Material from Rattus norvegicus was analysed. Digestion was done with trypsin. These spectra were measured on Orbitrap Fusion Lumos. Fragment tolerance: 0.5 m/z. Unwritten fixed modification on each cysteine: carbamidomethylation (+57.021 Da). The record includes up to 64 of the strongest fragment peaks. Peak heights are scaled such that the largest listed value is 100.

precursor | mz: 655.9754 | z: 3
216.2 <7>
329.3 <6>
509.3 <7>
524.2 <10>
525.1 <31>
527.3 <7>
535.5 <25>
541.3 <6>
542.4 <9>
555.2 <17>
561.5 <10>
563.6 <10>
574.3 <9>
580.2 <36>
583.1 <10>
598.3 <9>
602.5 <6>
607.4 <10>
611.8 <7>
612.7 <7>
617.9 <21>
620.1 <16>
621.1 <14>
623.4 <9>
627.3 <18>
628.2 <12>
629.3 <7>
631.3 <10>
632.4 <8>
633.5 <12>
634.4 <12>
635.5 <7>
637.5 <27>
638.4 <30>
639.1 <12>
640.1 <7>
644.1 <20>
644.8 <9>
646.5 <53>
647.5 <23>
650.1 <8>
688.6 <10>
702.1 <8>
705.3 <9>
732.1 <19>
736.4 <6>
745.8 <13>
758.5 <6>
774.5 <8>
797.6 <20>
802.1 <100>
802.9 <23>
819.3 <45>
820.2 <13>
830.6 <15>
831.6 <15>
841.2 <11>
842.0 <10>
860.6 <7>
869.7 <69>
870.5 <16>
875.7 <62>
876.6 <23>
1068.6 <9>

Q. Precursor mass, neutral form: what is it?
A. 1964.904 Da, where the mass equals 3 times (m/z − 1.00728).

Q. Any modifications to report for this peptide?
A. None to report.

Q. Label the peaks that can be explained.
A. 574.3 is y4; 563.6 is y9++; 620.1 is y10++ +L; 688.6 is y11++ +H; 732.1 is y12++ +S; 797.6 is y13++ +M; 869.7 is y15++ +GS; 580.2 is y15+++; 617.9 is y16+++ +L; 646.5 is b12++; 860.6 is y15-H2O++; 637.5 is b12-H2O++; 650.1 is precursor-H2O+++

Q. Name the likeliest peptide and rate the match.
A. DLGSMSHLTGYETDRQR - firm, 99%

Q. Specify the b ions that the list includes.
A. b12.

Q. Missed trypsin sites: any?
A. 1, C-terminal to R15.

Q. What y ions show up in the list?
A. y4, y9, y10, y11, y12, y13, y15 and y16.

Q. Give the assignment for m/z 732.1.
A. The ion at m/z 732.1 is y12++, corresponding to the last 12 residues (SHLTGYETDRQR), charge 2+.